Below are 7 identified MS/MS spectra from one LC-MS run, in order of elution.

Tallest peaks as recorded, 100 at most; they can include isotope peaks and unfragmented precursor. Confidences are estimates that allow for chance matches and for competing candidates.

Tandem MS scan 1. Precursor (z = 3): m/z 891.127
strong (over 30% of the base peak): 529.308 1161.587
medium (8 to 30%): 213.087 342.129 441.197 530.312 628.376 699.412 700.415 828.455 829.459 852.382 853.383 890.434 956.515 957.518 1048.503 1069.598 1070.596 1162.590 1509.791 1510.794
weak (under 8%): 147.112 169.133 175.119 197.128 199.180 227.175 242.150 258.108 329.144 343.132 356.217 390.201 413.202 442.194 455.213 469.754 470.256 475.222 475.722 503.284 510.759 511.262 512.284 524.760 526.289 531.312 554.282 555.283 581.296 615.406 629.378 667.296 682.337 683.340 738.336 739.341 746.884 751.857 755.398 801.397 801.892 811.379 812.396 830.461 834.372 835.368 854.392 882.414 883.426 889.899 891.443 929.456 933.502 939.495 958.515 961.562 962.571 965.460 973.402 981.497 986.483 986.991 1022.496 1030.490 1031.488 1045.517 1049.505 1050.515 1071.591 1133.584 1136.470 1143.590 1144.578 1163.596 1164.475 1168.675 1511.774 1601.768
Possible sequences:
1. ETDAHLANPVLPDEVLQEAVPGSIR selected as M+1 - probable
Elemental formula: C116H188N32O40
Cleavages seen: 14 of 24
Protein match: General transcription and DNA repair factor IIH helicase subunit XPD (ERCC2, P18074)
Protein positions: 300-324
Protein's organism: Homo sapiens
Measured neutral mass: 2670.359 Da (M+1 peak)
Peak identities:
y5: 529.308
b11: 1161.587
y7: 699.412
y9: 956.515
y5 M+1: 530.312
b8: 852.382
y8: 828.455
int. PDE: 342.129
b11 M+1: 1162.590
y6: 628.376
int. PDEV: 441.197
b10: 1048.503
y10: 1069.598
y14: 1509.791
y9 M+1: 957.518
y8 M+1: 829.459
b8 M+1: 853.383
b2-H2O: 213.087
y7 M+1: 700.415
y14 M+1: 1510.794
y10 M+1: 1070.596
b10 M+1: 1049.505
b11 M+2: 1163.596
int. PDEVL: 554.282
y1: 175.119
y6 M+1: 629.378
b9²⁺: 475.222
b7: 738.336
int. PDEVLQ: 682.337
b8-H2O: 834.372
y5-NH3: 512.284
b6: 667.296
y9-NH3: 939.495
b18²⁺: 986.483
int. LQ: 242.150
y9 M+2: 958.515
y11: 1168.675
b15²⁺: 801.397
y14²⁺: 755.398
b14²⁺: 751.857
b10²⁺: 524.760
b10-NH3: 1031.488
int. PV-CO: 169.133
int. PV: 197.128
int. LPDE: 455.213
y9-H2O²⁺: 469.754
b9²⁺ M+1: 475.722
b8-H2O M+1: 835.368
int. QEA: 329.144
y8 M+2: 830.461
int. PDEVLQ M+1: 683.340
int. QE: 258.108
y5 M+2: 531.312
y10 M+2: 1071.591
int. PDEVL M+1: 555.283
b11²⁺: 581.296
b8 M+2: 854.392
int. PDE M+1: 343.132
y9-H2O²⁺ M+1: 470.256
b7 M+1: 739.341
b10 M+2: 1050.515
b10-H2O: 1030.490
y14-NH3²⁺: 746.884
b15: 1601.768
b15²⁺ M+1: 801.892
b18²⁺ M+1: 986.991

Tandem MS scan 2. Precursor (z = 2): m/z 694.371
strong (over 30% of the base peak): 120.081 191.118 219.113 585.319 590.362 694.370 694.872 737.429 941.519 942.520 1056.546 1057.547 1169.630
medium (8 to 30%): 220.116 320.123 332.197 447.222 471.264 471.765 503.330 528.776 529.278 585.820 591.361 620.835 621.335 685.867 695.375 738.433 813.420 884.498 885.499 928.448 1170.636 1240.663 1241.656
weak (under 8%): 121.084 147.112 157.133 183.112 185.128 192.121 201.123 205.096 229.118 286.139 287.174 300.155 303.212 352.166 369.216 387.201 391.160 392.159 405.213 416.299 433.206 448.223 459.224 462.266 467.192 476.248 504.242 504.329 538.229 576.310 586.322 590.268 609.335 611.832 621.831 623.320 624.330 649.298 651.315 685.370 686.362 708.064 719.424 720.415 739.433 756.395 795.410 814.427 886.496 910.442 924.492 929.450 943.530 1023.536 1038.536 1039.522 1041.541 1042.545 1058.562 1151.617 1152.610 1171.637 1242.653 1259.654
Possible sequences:
1. FALDGFFSSIRK - confident
Elemental formula: C66H98N16O17
Cleavages seen: 11 of 11
Protein match: 11-beta-hydroxysteroid dehydrogenase 1 (HSD11B1, P28845)
Protein positions: 188-199
Protein's organism: Homo sapiens
Measured neutral mass: 1386.727 Da
Peak identities:
precursor²⁺: 694.370
y9: 1056.546
b2: 219.113
precursor²⁺ M+1: 694.872
y8: 941.519
y6: 737.429
immonium F: 120.081
a2: 191.118
y9 M+1: 1057.547
y10²⁺: 585.319
y5: 590.362
y10: 1169.630
y8 M+1: 942.520
y10²⁺ M+1: 585.820
y10 M+1: 1170.636
precursor²⁺ M+2: 695.375
y7: 884.498
y6 M+1: 738.433
y8²⁺: 471.264
y11²⁺ M+1: 621.335
y11²⁺: 620.835
b4: 447.222
y9²⁺: 528.776
y4: 503.330
b2 M+1: 220.116
y7 M+1: 885.499
y11: 1240.663
y5 M+1: 591.361
y8²⁺ M+1: 471.765
y9²⁺ M+1: 529.278
int. DGF: 320.123
b3: 332.197
y11 M+1: 1241.656
int. ALD: 300.155
y10²⁺ M+2: 586.322
y8 M+2: 943.530
y9-NH3: 1039.522
y10 M+2: 1171.637
y2: 303.212
int. LD: 229.118
a2 M+1: 192.121
y10-H2O²⁺: 576.310
int. LDG: 286.139
y6²⁺: 369.216
y10-H2O: 1151.617
a5: 476.248
b5: 504.242
a6: 623.320
y9-H2O: 1038.536
y3: 416.299
b4 M+1: 448.223
int. GFF: 352.166
immonium F M+1: 121.084
int. AL: 185.128
b6: 651.315
y8-NH3: 924.492
precursor-H2O²⁺: 685.370
int. SI: 201.123
y11-H2O²⁺: 611.832
y6-H2O: 719.424
int. GF: 205.096
y6 M+2: 739.433
y1: 147.112
int. AL-CO: 157.133
y11 M+2: 1242.653
int. DGFF: 467.192
int. LDGF: 433.206
a6 M+1: 624.330
y4 M+1: 504.329
y7 M+2: 886.496
int. SI-H2O: 183.112

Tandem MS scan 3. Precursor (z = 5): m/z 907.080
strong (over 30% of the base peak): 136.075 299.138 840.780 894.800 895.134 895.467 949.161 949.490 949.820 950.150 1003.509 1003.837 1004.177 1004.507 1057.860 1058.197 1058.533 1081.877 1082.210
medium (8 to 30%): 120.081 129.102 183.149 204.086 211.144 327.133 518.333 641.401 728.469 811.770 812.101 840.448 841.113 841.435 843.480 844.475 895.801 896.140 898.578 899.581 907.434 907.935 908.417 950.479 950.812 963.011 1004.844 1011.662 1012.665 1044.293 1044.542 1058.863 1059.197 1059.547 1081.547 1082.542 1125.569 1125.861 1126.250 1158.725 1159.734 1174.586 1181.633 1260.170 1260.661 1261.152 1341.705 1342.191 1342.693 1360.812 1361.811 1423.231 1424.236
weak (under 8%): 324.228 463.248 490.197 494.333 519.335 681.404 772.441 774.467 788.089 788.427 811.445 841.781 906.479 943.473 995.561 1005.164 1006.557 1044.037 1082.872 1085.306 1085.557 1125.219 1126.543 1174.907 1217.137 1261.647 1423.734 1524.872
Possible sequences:
1. KYLLPILGLFMAYYYYSANEEFRPEMLQGKKVIVTGASK - confident
Elemental formula: C214H328N48O56S2
Cleavages seen: 15 of 38
Protein match: 11-beta-hydroxysteroid dehydrogenase 1 (HSD11B1, P28845)
Protein positions: 6-44
Protein's organism: Homo sapiens
Measured neutral mass: 4530.364 Da
Peak identities:
y25³⁺ M+1: 949.490
y24³⁺ M+1: 895.134
y25³⁺ M+2: 949.820
y26³⁺ M+1: 1003.837
y26³⁺ M+2: 1004.177
y26³⁺: 1003.509
y27³⁺ M+2: 1058.533
y25³⁺: 949.161
y27³⁺ M+1: 1058.197
immonium Y: 136.075
y24³⁺: 894.800
y24³⁺ M+2: 895.467
y26³⁺ M+3: 1004.507
y25³⁺ M+3: 950.150
y28³⁺ M+1: 1081.877
y27³⁺: 1057.860
y23³⁺ M+1: 840.780
int. YY-CO: 299.138
y28³⁺ M+2: 1082.210
y24³⁺ M+3: 895.801
y23³⁺ M+2: 841.113
b4: 518.333
y27³⁺ M+3: 1058.863
b9: 1011.662
y23³⁺: 840.448
immonium F: 120.081
y28³⁺: 1081.547
y28³⁺ M+3: 1082.542
b10: 1158.725
y23²⁺ M+1: 1260.661
int. YY: 327.133
b8: 898.578
y23²⁺: 1260.170
y24²⁺: 1341.705
b10 M+1: 1159.734
y1-H2O: 129.102
b9 M+1: 1012.665
b12: 1360.812
b8 M+1: 899.581
y25²⁺ M+2: 1424.236
y16²⁺: 843.480
y23²⁺ M+2: 1261.152
b12 M+1: 1361.811
int. PILGLF: 641.401
int. LP-CO: 183.149
b6: 728.469
y25²⁺: 1423.231
int. LP: 211.144
int. PILGL: 494.333
y25²⁺ M+1: 1423.734
y23²⁺ M+3: 1261.647
y29³⁺: 1125.219
y8: 774.467
int. LLP: 324.228
int. YYY: 490.197
b4 M+1: 519.335
y22³⁺: 811.445
y5: 463.248

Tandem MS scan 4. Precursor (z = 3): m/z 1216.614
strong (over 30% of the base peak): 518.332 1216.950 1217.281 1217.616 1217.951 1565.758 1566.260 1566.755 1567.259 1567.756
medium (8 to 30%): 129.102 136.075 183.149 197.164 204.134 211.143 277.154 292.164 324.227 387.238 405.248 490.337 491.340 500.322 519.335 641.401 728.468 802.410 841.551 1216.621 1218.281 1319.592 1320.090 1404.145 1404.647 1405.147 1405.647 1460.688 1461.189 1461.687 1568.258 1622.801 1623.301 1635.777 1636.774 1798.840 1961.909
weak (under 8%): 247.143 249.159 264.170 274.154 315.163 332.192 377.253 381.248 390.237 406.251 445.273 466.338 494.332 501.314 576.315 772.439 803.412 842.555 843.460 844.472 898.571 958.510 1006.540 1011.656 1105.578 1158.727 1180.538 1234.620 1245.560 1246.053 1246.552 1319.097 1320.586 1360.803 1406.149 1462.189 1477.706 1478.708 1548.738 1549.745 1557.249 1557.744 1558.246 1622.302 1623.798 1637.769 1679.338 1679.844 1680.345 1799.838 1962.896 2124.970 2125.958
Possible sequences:
1. KYLLPILGLFMAYYYYSANEEFRPEMLQGK - confident
Elemental formula: C174H255N37O45S2
Cleavages seen: 23 of 29
Protein match: 11-beta-hydroxysteroid dehydrogenase 1 (HSD11B1, P28845)
Protein positions: 6-35
Protein's organism: Homo sapiens
Measured neutral mass: 3646.820 Da
Peak identities:
y26²⁺ M+1: 1566.260
y26²⁺ M+2: 1566.755
b4: 518.332
y26²⁺ M+3: 1567.259
y26²⁺: 1565.758
a4: 490.337
y23²⁺ M+1: 1404.647
b4 M+1: 519.335
b3: 405.248
y23²⁺ M+2: 1405.147
y1-H2O: 129.102
b7: 841.551
immonium Y: 136.075
y23²⁺: 1404.145
b4-H2O: 500.322
b3-H2O: 387.238
int. YL: 277.154
y24²⁺ M+1: 1461.189
y23²⁺ M+3: 1405.647
y14: 1635.777
y24²⁺ M+2: 1461.687
y7: 802.410
y27²⁺ M+1: 1622.801
int. LLP: 324.227
b6: 728.468
y27²⁺ M+2: 1623.301
y14 M+1: 1636.774
y21²⁺ M+1: 1319.592
y24²⁺: 1460.688
y2: 204.134
int. LP-CO: 183.149
y15: 1798.840
b2: 292.164
int. LP: 211.143
int. PILGLF: 641.401
y21²⁺ M+2: 1320.090
a4 M+1: 491.340
y16: 1961.909
b7 M+1: 842.555
a3: 377.253
y15 M+1: 1799.838
int. PILGL: 494.332
int. YLL: 390.237
y16 M+1: 1962.896
y12: 1477.706
y9: 1105.578
y21²⁺: 1319.097
y26-NH3²⁺ M+1: 1557.744
y24²⁺ M+3: 1462.189
y8: 958.510
b2-H2O: 274.154
y3: 332.192
y27²⁺: 1622.302
y10: 1234.620
y13: 1548.738
y17: 2124.970
int. PILG: 381.248
y27²⁺ M+3: 1623.798
y5: 576.315
y17 M+1: 2125.958
b9: 1011.656
a2: 264.170
y26-NH3²⁺ M+2: 1558.246
y26-NH3²⁺: 1557.249
y20²⁺: 1245.560
int. YL-CO: 249.159
y20²⁺ M+1: 1246.053
y7 M+1: 803.412
y4: 445.273
b12: 1360.803
b3 M+1: 406.251
y12 M+1: 1478.708
y20²⁺ M+2: 1246.552
y21²⁺ M+3: 1320.586
b8: 898.571
y3-NH3: 315.163
y14 M+2: 1637.769
y13 M+1: 1549.745
b10: 1158.727

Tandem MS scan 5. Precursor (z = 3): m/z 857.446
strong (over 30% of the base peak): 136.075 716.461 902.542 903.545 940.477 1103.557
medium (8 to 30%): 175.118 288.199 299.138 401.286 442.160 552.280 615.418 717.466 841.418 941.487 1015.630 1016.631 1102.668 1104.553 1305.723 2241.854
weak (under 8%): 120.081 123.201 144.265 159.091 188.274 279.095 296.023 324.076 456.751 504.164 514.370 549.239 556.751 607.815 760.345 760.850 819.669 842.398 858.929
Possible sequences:
1. GGALRQEEVYYDSSLWTTLLIR - confident
Elemental formula: C116H180N30O36
Cleavages seen: 12 of 21
Protein match: 11-beta-hydroxysteroid dehydrogenase 1 (HSD11B1, P28845)
Protein positions: 248-269
Protein's organism: Homo sapiens
Measured neutral mass: 2569.316 Da
Peak identities:
y7: 902.542
y6: 716.461
immonium Y: 136.075
y7 M+1: 903.545
b9: 940.477
b10: 1103.557
b8: 841.418
y5: 615.418
b9 M+1: 941.487
y9: 1102.668
int. YYD: 442.160
y1: 175.118
y8: 1015.630
y3: 401.286
y6 M+1: 717.466
y8 M+1: 1016.631
y2: 288.199
b10²⁺: 552.280
b10 M+1: 1104.553
y4: 514.370
immonium W: 159.091
int. YD: 279.095

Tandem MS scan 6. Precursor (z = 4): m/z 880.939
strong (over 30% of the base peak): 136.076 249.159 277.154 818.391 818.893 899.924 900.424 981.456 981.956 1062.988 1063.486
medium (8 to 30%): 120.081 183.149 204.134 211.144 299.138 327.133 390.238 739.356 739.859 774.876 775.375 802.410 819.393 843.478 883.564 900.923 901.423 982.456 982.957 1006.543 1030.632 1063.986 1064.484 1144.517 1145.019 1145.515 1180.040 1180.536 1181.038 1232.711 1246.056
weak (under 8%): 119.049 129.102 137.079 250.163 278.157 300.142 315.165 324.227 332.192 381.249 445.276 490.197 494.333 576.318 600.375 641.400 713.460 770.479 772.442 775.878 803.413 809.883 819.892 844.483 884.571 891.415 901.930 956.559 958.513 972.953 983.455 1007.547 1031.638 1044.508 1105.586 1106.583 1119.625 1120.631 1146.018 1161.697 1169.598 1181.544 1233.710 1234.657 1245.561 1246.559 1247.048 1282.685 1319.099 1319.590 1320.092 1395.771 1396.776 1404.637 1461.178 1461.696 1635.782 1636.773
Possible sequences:
1. YLLPILGLFMAYYYYSANEEFRPEMLQGK selected as M+1 - probable
Elemental formula: C168H243N35O44S2
Cleavages seen: 22 of 28
Protein match: 11-beta-hydroxysteroid dehydrogenase 1 (HSD11B1, P28845)
Protein positions: 7-35
Protein's organism: Homo sapiens
Measured neutral mass: 3519.727 Da (M+1 peak)
Peak identities:
immonium Y: 136.076
y15²⁺: 899.924
y16²⁺ M+1: 981.956
y16²⁺: 981.456
y15²⁺ M+1: 900.424
y14²⁺: 818.391
b2: 277.154
y17²⁺ M+1: 1063.486
y14²⁺ M+1: 818.893
a2: 249.159
y17²⁺: 1062.988
int. YY-CO: 299.138
y16²⁺ M+2: 982.456
y15²⁺ M+2: 900.923
y18²⁺ M+1: 1145.019
y17²⁺ M+2: 1063.986
y14²⁺ M+2: 819.393
y18²⁺: 1144.517
y13²⁺: 774.876
y16²⁺ M+3: 982.957
b9: 1030.632
y19²⁺ M+1: 1180.536
y13²⁺ M+1: 775.375
y2: 204.134
int. YY: 327.133
y18²⁺ M+2: 1145.515
immonium F: 120.081
b11: 1232.711
y19²⁺: 1180.040
y12²⁺: 739.356
b8: 883.564
int. LP-CO: 183.149
y15²⁺ M+3: 901.423
y19²⁺ M+2: 1181.038
y17²⁺ M+3: 1064.484
y7: 802.410
y12²⁺ M+1: 739.859
b3: 390.238
y20²⁺ M+1: 1246.056
int. LP: 211.144
b9 M+1: 1031.638
int. PILGLF: 641.400
y21²⁺ M+1: 1319.590
b11 M+1: 1233.710
b7: 770.479
immonium Y M+1: 137.079
y3: 332.192
int. PILG: 381.249
int. PILGL: 494.333
y13²⁺ M+2: 775.878
y9: 1105.586
b12: 1395.771
y14²⁺ M+3: 819.892
y18²⁺ M+3: 1146.018
y20²⁺: 1245.561
int. LLP: 324.227
y3-NH3: 315.165
y15-NH3²⁺: 891.415
y21²⁺ M+2: 1320.092
b2 M+1: 278.157
y5: 576.318
b12 M+1: 1396.776
y14: 1635.782
int. YY-CO M+1: 300.142
y21²⁺: 1319.099
y16-NH3²⁺: 972.953
a2 M+1: 250.163
y20²⁺ M+2: 1246.559
y19²⁺ M+3: 1181.544
b6: 713.460
y8: 958.513
y4: 445.276
b8 M+1: 884.571
b5: 600.375
y1-H2O: 129.102
int. YYY: 490.197
y14 M+1: 1636.773
y7 M+1: 803.413
y14-NH3²⁺: 809.883
y9 M+1: 1106.583

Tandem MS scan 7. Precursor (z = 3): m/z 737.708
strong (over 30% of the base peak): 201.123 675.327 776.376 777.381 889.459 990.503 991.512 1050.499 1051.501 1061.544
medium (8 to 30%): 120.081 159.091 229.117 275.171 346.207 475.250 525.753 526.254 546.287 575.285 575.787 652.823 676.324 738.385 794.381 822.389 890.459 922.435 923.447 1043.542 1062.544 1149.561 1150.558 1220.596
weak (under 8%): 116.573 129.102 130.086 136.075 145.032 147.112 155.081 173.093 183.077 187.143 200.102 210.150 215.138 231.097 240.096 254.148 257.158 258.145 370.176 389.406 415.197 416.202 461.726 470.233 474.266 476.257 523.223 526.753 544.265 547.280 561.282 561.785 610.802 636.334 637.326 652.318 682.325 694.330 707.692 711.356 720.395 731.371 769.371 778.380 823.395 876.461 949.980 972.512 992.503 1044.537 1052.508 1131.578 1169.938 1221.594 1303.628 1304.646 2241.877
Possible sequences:
1. DLWIHEQQVATLTEAEAQK selected as M+1 - probable
Elemental formula: C97H152N26O33
Cleavages seen: 15 of 18
Protein match: Uncharacterized protein C8orf74 (C8orf74, Q6P047)
Protein positions: 160-178
Protein's organism: Homo sapiens
Measured neutral mass: 2210.102 Da (M+1 peak)
Peak identities:
y7: 776.376
b8: 1050.499
a2: 201.123
y9: 990.503
b8 M+1: 1051.501
y6: 675.327
y8: 889.459
y10: 1061.544
y9 M+1: 991.512
y7 M+1: 777.381
b8²⁺: 525.753
b7: 922.435
immonium W: 159.091
y5: 546.287
b9²⁺: 575.285
y10 M+1: 1062.544
y8 M+1: 890.459
b9: 1149.561
b7 M+1: 923.447
b6: 794.381
y2: 275.171
y3: 346.207
b8²⁺ M+1: 526.254
b2: 229.117
b11-H2O²⁺ M+1: 652.823
b10: 1220.596
y4: 475.250
b9 M+1: 1150.558
y10-H2O: 1043.542
b9²⁺ M+1: 575.787
y6 M+1: 676.324
b8 M+2: 1052.508
y1-H2O: 129.102
y7 M+2: 778.380
b3: 415.197
b8²⁺ M+2: 526.753
int. TL-CO: 187.143
y2-NH3: 258.145
int. HEQQ: 523.223
b11-H2O: 1303.628
precursor-H2O³⁺: 731.371
b11-H2O²⁺: 652.318
b10 M+1: 1221.594
b7²⁺: 461.726
y10-H2O M+1: 1044.537
y4 M+1: 476.257
int. AQ: 200.102
b10²⁺: 610.802
y2-H2O: 257.158
b3 M+1: 416.202
y1: 147.112
y1-NH3: 130.086
int. TL: 215.138
int. AT-H2O: 155.081
int. TE: 231.097
int. AT: 173.093

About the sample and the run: The sample analysed here came from Homo sapiens. Enzymatic digestion was performed using trypsin. The fragmentation method was HCD.